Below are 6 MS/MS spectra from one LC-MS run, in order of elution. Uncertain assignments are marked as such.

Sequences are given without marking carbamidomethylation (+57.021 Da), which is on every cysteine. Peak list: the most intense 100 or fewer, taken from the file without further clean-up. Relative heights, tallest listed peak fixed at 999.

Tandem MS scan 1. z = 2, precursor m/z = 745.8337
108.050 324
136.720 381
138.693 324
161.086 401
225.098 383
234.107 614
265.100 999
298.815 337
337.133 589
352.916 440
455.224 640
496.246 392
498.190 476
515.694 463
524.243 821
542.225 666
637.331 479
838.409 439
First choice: HSDAIISNASCTTN
Assignment confidence: 90%
Other contenders: n/a
Marked peaks:
mz,ion
234.107,y(2)
225.098,b(2)
524.243,b(5)
637.331,b(6)
838.409,b(8)
455.224,b(9)²⁺

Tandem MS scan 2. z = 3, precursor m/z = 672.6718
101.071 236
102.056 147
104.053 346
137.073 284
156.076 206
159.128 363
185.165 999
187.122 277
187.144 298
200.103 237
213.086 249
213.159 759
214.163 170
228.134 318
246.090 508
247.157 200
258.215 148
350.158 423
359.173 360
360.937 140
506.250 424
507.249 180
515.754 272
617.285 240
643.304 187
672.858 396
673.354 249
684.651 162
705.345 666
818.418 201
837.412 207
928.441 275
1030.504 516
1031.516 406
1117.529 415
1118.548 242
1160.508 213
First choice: VLMNLEAQSPDIAQGVHGH
Assignment confidence: 90%
Other contenders: n/a
Marked peaks:
mz,ion
156.076,y(1)
350.158,y(3)
506.250,y(5)
705.345,y(7)
818.418,y(8)
1030.504,y(10)
515.754,y(10)²⁺
1117.529,y(11)
213.159,b(2)
617.285,y(6)-NH3
185.165,a(2)
200.103,int. AQ
213.086,int. PD
228.134,int. NL
246.090,int. MN
359.173,int. LMN
101.071,imm(Q)
102.056,imm(E)
104.053,imm(M)
214.163,b(2) isotope
507.249,y(5) isotope
1031.516,y(10) isotope

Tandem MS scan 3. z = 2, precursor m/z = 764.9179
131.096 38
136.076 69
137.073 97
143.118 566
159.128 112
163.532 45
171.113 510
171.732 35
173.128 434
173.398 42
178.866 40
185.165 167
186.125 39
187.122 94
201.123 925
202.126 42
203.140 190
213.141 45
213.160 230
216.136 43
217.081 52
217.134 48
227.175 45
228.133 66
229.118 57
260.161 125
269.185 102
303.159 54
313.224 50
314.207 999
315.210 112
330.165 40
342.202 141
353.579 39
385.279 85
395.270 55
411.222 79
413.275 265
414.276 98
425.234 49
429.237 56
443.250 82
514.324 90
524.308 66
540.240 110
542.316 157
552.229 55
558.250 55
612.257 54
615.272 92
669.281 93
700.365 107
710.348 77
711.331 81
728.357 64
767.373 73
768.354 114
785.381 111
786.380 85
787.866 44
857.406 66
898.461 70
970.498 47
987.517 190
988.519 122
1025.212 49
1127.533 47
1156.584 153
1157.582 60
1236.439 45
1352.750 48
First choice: SILVEPTSGNTGIGLA
Assignment confidence: 90%
Other contenders: n/a
Marked peaks:
mz,ion
203.140,y(2)
260.161,y(3)
987.517,y(11)
201.123,b(2)
314.207,b(3)
413.275,b(4)
542.316,b(5)
1156.584,b(12)
395.270,b(4)-H2O
524.308,b(5)-H2O
173.128,a(2)
385.279,a(4)
514.324,a(5)
143.118,int. GI-CO
171.113,int. GI
185.165,int. LV-CO
213.160,int. LV
227.175,int. IL
228.133,int. GIG
229.118,int. VE
342.202,int. LVE
558.250,int. PTSGNT
202.126,b(2) isotope
315.210,b(3) isotope
414.276,b(4) isotope
988.519,y(11) isotope
1157.582,b(12) isotope

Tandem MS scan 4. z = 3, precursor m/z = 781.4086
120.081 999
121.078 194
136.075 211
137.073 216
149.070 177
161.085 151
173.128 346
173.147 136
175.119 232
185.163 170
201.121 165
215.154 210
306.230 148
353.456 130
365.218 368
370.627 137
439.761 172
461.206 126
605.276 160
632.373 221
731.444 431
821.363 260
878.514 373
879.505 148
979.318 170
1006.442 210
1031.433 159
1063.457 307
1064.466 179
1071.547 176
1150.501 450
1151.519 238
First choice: TVPPAVPGIVFLSGGQSEEEATR via the M+1 peak
Assignment confidence: 90%
Other contenders: n/a
Marked peaks:
mz,ion
175.119,y(1)
821.363,y(7)
1006.442,y(9)
1063.457,y(10)
1150.501,y(11)
201.121,b(2)
173.128,a(2)
365.218,int. VPPA
120.081,imm(F)
1064.466,y(10) isotope

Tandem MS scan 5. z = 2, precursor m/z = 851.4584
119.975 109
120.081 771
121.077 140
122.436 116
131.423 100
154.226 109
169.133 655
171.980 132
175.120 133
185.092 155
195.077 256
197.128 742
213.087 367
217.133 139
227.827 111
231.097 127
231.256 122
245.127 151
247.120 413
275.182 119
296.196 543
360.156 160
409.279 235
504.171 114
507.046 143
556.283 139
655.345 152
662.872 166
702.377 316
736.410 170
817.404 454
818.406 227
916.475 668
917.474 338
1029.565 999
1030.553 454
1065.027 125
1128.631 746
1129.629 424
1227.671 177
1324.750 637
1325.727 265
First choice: ETFPVVLVDEEGIVR
Assignment confidence: 99%
Other contenders: n/a
Marked peaks:
mz,ion
175.120,y(1)
702.377,y(6)
817.404,y(7)
916.475,y(8)
1029.565,y(9)
1128.631,y(10)
1227.671,y(11)
1324.750,y(12)
662.872,y(12)²⁺
736.410,y(13)²⁺
231.097,b(2)
213.087,b(2)-H2O
360.156,b(3)-H2O
556.283,b(5)-H2O
655.345,b(6)-H2O
169.133,int. PV-CO
197.128,int. PV
217.133,int. FP-CO
245.127,int. FP
296.196,int. PVV
409.279,int. PVVL
120.081,imm(F)
818.406,y(7) isotope
917.474,y(8) isotope
1129.629,y(10) isotope

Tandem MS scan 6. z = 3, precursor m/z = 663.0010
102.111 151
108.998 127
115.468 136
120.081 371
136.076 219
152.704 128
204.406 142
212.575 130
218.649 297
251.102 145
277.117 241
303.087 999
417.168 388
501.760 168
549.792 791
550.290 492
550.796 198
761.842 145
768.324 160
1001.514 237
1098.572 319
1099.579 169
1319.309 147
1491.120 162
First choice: FETFSYLPPLTDDEIAK via the M+1 peak
Assignment confidence: 60%
Other contenders: n/a
Marked peaks:
mz,ion
1001.514,y(9)
1098.572,y(10)
549.792,y(10)²⁺
277.117,b(2)
120.081,imm(F)
136.076,imm(Y)
550.290,y(10)²⁺ isotope
550.796,y(10)²⁺ 2nd isotope
1099.579,y(10) isotope

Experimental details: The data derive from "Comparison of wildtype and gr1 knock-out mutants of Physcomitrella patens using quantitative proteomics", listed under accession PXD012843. The sample is from Physcomitrium patens. The sample: material: protonema; treatment: low light; mixed genotypes: wild type background (plastid roGFP2 sensor line) and gr1 knockout. Peptides were generated by digestion with trypsin. For these measurements the instrument was Q Exactive and fragmentation was done by HCD.